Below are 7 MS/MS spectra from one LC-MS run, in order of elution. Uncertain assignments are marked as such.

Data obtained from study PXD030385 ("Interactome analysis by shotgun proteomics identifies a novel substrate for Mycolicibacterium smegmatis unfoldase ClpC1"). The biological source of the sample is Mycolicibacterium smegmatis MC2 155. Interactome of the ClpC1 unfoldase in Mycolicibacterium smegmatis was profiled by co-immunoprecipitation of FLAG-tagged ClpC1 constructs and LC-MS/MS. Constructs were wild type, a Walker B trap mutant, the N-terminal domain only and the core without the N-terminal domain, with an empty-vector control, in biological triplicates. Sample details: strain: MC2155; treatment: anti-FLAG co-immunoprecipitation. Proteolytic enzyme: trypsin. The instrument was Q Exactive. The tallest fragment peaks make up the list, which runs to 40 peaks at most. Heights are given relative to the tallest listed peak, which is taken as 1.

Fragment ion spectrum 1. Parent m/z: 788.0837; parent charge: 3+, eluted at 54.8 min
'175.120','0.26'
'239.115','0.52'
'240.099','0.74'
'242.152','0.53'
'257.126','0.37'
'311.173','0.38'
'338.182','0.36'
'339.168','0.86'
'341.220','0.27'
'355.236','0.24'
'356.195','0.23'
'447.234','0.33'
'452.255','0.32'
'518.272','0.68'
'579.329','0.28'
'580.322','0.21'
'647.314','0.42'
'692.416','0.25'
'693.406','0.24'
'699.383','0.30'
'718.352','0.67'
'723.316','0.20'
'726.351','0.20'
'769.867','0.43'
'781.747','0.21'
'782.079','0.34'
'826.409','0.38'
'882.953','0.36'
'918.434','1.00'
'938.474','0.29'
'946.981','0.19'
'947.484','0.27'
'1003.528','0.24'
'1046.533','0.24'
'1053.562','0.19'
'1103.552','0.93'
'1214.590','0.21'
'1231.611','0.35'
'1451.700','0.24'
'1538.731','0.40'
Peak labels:
- 175.120: y1
- 447.234: y5
- 518.272: y6
- 647.314: y7
- 718.352: y8
- 918.434: y10
- 1046.533: y11
- 1103.552: y12
- 1231.611: y13
- 1451.700: y15
- 726.351: y15²⁺
- 1538.731: y16
- 769.867: y16²⁺
- 826.409: y17²⁺
- 882.953: y18²⁺
- 946.981: y19²⁺
- 1003.528: y20²⁺
- 257.126: b2
- 356.195: b3
- 1214.590: y13-NH3
- 938.474: y19-NH3²⁺
- 239.115: b2-H2O
- 240.099: b2-NH3
- 338.182: b3-H2O
- 339.168: b3-NH3
- 452.255: b4-NH3
- 579.329: b5-H2O
- 692.416: b6-H2O
- 781.747: precursor-H2O³⁺
- 782.079: precursor-NH3³⁺
- 242.152: internal-IQ
- 341.220: internal-QVI
- 355.236: internal-IQL
- 947.484: y19²⁺ iso1
Likeliest peptide: QQVIQLLSGYQGKEAAEAGTGGR isolated at M+1 (confidence 99%)

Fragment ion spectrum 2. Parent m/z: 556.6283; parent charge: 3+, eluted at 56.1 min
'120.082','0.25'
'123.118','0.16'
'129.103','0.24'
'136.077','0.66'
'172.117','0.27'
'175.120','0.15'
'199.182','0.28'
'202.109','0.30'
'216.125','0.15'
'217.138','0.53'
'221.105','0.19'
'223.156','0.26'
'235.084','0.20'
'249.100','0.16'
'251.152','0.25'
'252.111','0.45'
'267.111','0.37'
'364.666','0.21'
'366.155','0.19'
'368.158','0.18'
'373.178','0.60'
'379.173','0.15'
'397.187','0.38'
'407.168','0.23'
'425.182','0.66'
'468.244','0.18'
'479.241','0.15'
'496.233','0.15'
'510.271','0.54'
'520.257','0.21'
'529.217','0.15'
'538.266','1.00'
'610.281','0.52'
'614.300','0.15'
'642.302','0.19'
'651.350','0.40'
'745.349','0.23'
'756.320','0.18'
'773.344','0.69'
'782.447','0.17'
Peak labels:
- 782.447: y7
- 496.233: b4
- 610.281: b5
- 773.344: b6
- 756.320: b6-NH3
- 217.138: a2
- 745.349: a6
- 366.155: internal-NHN
- 368.158: internal-TEH
- 529.217: internal-NHNY
- 136.077: immonium Y
Likeliest peptide: MLNHNYIGTEHILL (confidence 80%)

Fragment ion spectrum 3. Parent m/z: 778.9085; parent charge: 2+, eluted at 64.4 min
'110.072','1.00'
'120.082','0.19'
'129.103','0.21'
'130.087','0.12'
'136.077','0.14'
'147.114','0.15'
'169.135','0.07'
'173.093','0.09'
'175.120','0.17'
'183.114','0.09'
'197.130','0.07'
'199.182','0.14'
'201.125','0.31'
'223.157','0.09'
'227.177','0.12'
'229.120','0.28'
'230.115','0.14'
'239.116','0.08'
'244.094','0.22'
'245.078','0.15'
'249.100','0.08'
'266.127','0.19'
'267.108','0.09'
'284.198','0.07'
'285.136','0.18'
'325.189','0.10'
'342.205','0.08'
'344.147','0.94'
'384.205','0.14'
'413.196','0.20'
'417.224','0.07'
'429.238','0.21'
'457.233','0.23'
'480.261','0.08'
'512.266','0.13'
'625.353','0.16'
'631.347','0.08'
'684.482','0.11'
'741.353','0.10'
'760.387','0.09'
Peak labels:
- 741.353: y6
- 229.120: b2
- 344.147: b3
- 457.233: b4
- 244.094: y2-H2O
- 245.078: y2-NH3
- 201.125: a2
- 199.182: internal-II-CO
- 227.177: internal-II
- 230.115: internal-TQ
- 266.127: internal-HQ
- 285.136: internal-FH
- 384.205: internal-VFH
- 413.196: internal-FHQ
- 512.266: internal-VFHQ
- 110.072: immonium H
- 120.082: immonium F
Likeliest peptide: IDDIIVFHQLTQD (confidence 45%)

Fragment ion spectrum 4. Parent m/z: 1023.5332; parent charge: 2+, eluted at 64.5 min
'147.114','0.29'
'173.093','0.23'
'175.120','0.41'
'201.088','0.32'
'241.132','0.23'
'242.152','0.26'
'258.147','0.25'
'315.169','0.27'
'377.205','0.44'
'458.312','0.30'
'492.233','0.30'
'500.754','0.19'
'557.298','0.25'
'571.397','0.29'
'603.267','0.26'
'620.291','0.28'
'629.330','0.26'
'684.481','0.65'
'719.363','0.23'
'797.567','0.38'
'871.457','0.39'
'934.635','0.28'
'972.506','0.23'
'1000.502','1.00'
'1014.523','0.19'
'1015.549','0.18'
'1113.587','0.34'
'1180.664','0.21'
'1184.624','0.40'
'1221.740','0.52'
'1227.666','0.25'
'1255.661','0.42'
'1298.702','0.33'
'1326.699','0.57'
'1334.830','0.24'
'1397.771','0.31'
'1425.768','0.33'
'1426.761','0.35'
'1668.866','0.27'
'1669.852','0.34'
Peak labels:
- 147.114: y1
- 377.205: y3
- 492.233: y4
- 620.291: y5
- 719.363: y6
- 972.506: y17²⁺
- 629.330: b5
- 871.457: b7
- 1000.502: b8
- 1113.587: b9
- 557.298: b9²⁺
- 1184.624: b10
- 1255.661: b11
- 1326.699: b12
- 1425.768: b13
- 1668.866: b15
- 258.147: y2-H2O
- 603.267: y5-NH3
- 241.132: b2-NH3
- 1227.666: a11
- 1298.702: a12
- 1397.771: a13
- 1014.523: precursor-NH3²⁺
- 242.152: internal-AAV
- 1426.761: b13 iso1
Likeliest peptide: TRIEELEEIAAAVQDTEK isolated at M+1 (confidence 99%)

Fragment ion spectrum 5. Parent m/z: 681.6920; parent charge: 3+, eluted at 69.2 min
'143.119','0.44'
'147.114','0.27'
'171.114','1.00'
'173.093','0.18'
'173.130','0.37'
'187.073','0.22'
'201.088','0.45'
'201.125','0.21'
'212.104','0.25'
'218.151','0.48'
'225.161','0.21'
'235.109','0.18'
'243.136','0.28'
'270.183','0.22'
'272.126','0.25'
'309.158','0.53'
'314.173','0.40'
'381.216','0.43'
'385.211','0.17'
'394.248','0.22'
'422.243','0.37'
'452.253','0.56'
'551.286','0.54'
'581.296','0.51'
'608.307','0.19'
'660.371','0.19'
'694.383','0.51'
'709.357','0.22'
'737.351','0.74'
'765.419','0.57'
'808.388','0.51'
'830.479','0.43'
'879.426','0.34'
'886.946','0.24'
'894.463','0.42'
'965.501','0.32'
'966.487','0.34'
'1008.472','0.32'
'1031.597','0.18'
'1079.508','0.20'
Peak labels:
- 147.114: y1
- 218.151: y2
- 381.216: y3
- 452.253: y4
- 581.296: y5
- 694.383: y6
- 765.419: y7
- 894.463: y8
- 965.501: y9
- 886.946: y17²⁺
- 171.114: b2
- 270.183: b3
- 201.125: y2-NH3
- 143.119: a2
- 173.093: internal-EA-CO
- 187.073: internal-EG
- 201.088: internal-EA
- 212.104: internal-PN
- 235.109: internal-AY
- 243.136: internal-LE
- 272.126: internal-EAA
- 309.158: internal-PPN
- 314.173: internal-EAL
- 385.211: internal-AEAL
- 422.243: internal-PPNL
- 551.286: internal-PPNLE
- 608.307: internal-PPNLEG
Likeliest peptide: VAVPPNLEGEAAEALEAYAK isolated at M+1 (confidence 99%)

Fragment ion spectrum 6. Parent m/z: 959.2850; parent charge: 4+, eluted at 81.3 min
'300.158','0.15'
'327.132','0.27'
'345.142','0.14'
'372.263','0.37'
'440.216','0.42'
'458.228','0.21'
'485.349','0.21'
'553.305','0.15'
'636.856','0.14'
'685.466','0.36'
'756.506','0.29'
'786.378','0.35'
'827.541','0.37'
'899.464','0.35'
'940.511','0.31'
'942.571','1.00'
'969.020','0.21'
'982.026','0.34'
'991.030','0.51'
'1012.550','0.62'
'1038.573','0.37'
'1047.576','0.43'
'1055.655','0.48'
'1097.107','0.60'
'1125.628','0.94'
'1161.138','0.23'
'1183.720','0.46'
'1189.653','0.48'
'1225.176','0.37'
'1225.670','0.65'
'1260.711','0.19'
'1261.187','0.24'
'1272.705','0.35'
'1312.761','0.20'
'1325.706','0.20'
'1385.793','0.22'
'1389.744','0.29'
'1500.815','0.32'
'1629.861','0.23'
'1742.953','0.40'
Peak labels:
- 372.263: y3
- 485.349: y4
- 685.466: y6
- 756.506: y7
- 827.541: y8
- 942.571: y9
- 1055.655: y10
- 1183.720: y12
- 1312.761: y13
- 458.228: b4
- 786.378: b7
- 899.464: b8
- 1012.550: b9
- 1125.628: b10
- 1272.705: b11
- 636.856: b11²⁺
- 1385.793: b12
- 1500.815: b13
- 1629.861: b14
- 1742.953: b15
- 940.511: b16²⁺
- 991.030: b17²⁺
- 1047.576: b18²⁺
- 1097.107: b19²⁺
- 1161.138: b21²⁺
- 1189.653: b22²⁺
- 1225.176: b23²⁺
- 440.216: b4-H2O
- 982.026: b17-H2O²⁺
- 1038.573: b18-H2O²⁺
- 300.158: internal-AID
- 345.142: internal-DAAS
- 1225.670: b23²⁺ iso1
Likeliest peptide: EINTRGDIILFIDELHTLVGAGAAEGAIDAASILKPK isolated at M+2 (confidence 99%)

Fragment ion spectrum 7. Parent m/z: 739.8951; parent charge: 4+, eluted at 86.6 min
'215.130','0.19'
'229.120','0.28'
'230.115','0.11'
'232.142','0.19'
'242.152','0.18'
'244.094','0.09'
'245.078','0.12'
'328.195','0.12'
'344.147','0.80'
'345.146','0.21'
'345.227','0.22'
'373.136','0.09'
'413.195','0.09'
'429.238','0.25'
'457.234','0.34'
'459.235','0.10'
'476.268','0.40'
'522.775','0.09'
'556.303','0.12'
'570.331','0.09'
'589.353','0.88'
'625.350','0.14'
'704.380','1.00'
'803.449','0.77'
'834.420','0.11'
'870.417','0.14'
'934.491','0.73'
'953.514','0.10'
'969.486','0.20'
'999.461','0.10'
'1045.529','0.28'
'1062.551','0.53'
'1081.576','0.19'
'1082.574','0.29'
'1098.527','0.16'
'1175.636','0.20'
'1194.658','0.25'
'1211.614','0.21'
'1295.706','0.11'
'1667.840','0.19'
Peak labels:
- 232.142: y2
- 345.227: y3
- 476.268: y4
- 589.353: y5
- 704.380: y6
- 803.449: y7
- 934.491: y8
- 1062.551: y9
- 1175.636: y10
- 229.120: b2
- 344.147: b3
- 457.234: b4
- 953.514: b8
- 1081.576: b9
- 1194.658: b10
- 1295.706: b11
- 1667.840: b14
- 834.420: b14²⁺
- 1045.529: y9-NH3
- 522.775: y9-H2O²⁺
- 429.238: a4
- 230.115: internal-TQ
- 242.152: internal-QL
- 244.094: internal-QD
- 245.078: internal-DE
- 345.146: internal-TQD
- 373.136: internal-QDE
- 413.195: internal-FHQ
- 1082.574: b9 iso1
Likeliest peptide: IDDIIVFHQLTQDEIIQMVDLMIGR isolated at M+1 (confidence 98%)